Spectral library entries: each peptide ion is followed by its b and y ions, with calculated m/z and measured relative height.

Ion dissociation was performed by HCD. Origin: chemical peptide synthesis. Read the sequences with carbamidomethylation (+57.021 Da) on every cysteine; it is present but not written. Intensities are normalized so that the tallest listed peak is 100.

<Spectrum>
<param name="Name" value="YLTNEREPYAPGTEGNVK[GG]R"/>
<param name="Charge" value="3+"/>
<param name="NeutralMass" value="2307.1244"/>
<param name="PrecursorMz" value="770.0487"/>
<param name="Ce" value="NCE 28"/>
<x>175.119 277.155 378.202 417.257 453.719 459.244 487.754 502.246 516.325 536.281 571.799 583.777 619.296 630.368 667.822 687.390 696.333 701.857 777.389 816.432 844.429 906.432 908.950 917.480 965.972 974.501 1003.484 1016.496 1071.554 1073.038 1142.591 1166.548 1237.585</x>
<h>4 9 2 3 2 2 1 4 4 100 11 5 6 3 1 17 1 1 2 10 2 7 2 8 5 14 2 32 41 3 4 9 52</h>
<ion>"y1" "b2" "b3" "y2" "b7²⁺" "y7²⁺" "y8²⁺" "b8²⁺" "y3" "y9²⁺" "y10²⁺" "b9²⁺" "b10²⁺" "y4" "b11²⁺" "y5" "b12²⁺" "y12²⁺" "b6" "y6" "y14²⁺" "b7" "y15²⁺" "y7" "y16²⁺" "y8" "b8" "y17²⁺" "y9" "y18²⁺" "y10" "b9" "b10"</ion>
</Spectrum>

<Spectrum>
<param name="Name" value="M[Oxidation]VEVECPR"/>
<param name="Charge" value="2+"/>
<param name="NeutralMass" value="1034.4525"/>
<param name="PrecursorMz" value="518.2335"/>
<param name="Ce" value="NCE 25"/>
<x>247.111 272.172 376.154 432.202 475.222 561.245 604.265 660.313 789.356 888.424</x>
<h>39 9 23 13 7 31 2 41 100 10</h>
<ion>"b2" "y2" "b3" "y3" "b4" "y4" "b5" "y5" "y6" "y7"</ion>
</Spectrum>

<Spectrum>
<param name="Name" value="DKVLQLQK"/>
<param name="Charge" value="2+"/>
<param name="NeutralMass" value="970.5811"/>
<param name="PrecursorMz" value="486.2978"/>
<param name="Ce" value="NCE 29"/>
<x>147.113 244.129 275.171 343.198 388.255 428.784 456.282 516.314 584.340 629.398 697.424 728.466 825.483 856.561</x>
<h>100 14 9 9 12 24 3 13 7 53 4 33 6 5</h>
<ion>"y1" "b2" "y2" "b3" "y3" "y7²⁺" "b4" "y4" "b5" "y5" "b6" "y6" "b7" "y7"</ion>
</Spectrum>